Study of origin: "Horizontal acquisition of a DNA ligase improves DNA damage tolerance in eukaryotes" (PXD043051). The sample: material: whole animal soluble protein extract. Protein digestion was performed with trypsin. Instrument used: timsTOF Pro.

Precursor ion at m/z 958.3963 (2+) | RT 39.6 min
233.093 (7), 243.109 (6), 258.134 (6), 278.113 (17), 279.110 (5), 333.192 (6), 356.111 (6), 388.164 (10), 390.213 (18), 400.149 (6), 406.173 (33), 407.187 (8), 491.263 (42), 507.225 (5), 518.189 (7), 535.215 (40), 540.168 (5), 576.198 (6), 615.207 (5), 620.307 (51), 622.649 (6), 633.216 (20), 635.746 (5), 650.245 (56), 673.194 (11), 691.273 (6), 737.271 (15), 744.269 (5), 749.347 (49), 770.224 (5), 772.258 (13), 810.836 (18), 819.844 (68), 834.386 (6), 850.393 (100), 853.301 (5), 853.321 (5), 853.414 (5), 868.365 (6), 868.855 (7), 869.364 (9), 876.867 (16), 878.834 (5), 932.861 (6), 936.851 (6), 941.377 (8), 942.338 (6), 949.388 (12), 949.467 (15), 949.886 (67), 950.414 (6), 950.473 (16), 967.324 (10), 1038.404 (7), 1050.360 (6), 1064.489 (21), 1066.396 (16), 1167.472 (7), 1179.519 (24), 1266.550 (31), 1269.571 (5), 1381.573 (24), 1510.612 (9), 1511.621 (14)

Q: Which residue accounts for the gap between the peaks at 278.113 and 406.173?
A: They sit 128.060 apart, and that matches glutamine (Q) (residue mass 128.059).

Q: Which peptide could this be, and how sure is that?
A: YNQEDSDDVTEETGWK - high

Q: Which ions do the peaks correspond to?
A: 333.192 -> y2 +WK; 390.213 -> y3 +G; 491.263 -> y4 +T; 620.307 -> y5 +E; 749.347 -> y6 +E; 850.393 -> y7 +T; 949.467 -> y8 +V; 1064.489 -> y9 +D; 1179.519 -> y10 +D; 1266.550 -> y11 +S; 1381.573 -> y12 +D; 1510.612 -> y13 +E; 819.844 -> y14++ +Q; 876.867 -> y15++ +N; 278.113 -> b2 +YN; 406.173 -> b3 +Q; 535.215 -> b4 +E; 650.245 -> b5 +D; 737.271 -> b6 +S; 967.324 -> b8 +DD; 1066.396 -> b9 +V; 810.836 -> y14-H2O++; 388.164 -> b3-H2O; 518.189 -> b4-NH3; 633.216 -> b5-NH3; 1038.404 -> a9; 949.388 -> precursor-H2O++; 949.886 -> precursor-NH3++; 243.109 -> int. NQ; 950.473 -> y8 13C; 1511.621 -> y13 13C

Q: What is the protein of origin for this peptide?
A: Transmembrane 9 superfamily member (EDS130_LOCUS26471, A0A814XX90, Adineta ricciae), residues 294 to 309 (shared; other genes: 4).

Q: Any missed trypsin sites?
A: The peptide contains none.